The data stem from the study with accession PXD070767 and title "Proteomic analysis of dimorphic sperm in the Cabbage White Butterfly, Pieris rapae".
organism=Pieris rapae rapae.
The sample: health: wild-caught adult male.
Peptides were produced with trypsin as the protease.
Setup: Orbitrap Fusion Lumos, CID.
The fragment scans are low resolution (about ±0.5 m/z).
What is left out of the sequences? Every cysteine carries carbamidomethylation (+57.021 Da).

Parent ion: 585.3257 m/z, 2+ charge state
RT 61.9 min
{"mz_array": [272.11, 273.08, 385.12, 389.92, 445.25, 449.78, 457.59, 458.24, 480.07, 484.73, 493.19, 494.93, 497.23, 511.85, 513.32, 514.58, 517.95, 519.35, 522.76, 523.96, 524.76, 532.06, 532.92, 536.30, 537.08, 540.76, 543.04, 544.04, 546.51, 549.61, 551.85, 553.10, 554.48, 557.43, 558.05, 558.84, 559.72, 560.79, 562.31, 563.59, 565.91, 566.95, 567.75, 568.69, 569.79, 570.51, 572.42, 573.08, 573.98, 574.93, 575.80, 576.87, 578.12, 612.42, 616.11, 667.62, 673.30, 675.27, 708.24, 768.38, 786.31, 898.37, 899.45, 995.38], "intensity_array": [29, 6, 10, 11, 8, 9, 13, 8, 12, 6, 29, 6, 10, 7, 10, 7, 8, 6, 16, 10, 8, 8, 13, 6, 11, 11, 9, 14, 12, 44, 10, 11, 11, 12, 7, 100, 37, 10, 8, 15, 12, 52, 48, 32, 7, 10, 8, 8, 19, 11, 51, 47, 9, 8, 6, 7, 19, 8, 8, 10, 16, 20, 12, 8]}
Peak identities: {"272.11": "y(2)", "385.12": "y(3)", "513.32": "y(4)", "673.30": "y(5)", "786.31": "y(6)", "493.19": "y(8)++", "549.61": "y(9)++", "497.23": "b(5)", "898.37": "b(8)", "995.38": "b(9)", "768.38": "b(7)-NH3 or y(6)-H2O", "899.45": "b(8) iso1"}
Match: ALAQLCQLPR [very high]
Modified residues: only the fixed ones
Formula: C50H88N16O14S
Cleavages seen: 8 of 9
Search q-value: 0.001
Precursor neutral mass: 1168.637 Da
Stretches of unproven order: A3-Q4